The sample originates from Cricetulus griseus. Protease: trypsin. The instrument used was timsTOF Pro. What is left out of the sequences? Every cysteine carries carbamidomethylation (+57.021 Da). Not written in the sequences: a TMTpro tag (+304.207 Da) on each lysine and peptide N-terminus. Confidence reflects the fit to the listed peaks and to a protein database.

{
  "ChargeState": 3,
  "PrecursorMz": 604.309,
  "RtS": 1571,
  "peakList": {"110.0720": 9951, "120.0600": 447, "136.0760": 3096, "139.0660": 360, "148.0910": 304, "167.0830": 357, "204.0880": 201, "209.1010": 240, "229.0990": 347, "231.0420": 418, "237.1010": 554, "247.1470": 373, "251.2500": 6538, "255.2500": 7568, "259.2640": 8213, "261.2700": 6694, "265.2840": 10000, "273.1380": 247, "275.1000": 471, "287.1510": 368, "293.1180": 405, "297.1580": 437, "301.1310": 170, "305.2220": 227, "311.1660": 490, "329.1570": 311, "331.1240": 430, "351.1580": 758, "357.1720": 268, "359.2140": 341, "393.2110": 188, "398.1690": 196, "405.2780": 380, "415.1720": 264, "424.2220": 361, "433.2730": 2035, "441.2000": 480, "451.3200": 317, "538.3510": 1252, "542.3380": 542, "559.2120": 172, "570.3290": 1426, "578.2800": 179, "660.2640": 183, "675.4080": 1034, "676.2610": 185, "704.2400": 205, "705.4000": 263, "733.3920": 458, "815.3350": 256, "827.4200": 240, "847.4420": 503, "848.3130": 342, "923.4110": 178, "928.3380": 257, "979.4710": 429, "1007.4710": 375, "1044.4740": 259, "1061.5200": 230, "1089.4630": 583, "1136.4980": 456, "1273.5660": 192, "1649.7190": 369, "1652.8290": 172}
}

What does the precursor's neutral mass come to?
1809.905 Da; that is (m/z − 1.00728) times 3.

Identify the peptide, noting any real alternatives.
#1 QHYNCEHSK | near certain, 99%

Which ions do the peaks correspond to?
- 451.3200: y1
- 538.3510: y2
- 675.4080: y3
- 433.2730: b1
- 570.3290: b2
- 733.3920: b3
- 847.4420: b4
- 424.2220: b4++
- 1007.4710: b5
- 1136.4980: b6
- 1273.5660: b7
- 405.2780: a1
- 542.3380: a2
- 705.4000: a3
- 979.4710: a5
- 415.1720: int HYN
- 110.0720: imm(H)
- 136.0760: imm(Y)

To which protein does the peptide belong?
Serpin H1 (Serpinh1, Q9Z1W7), residues 151 to 159; number of other genes with the same peptide: 2.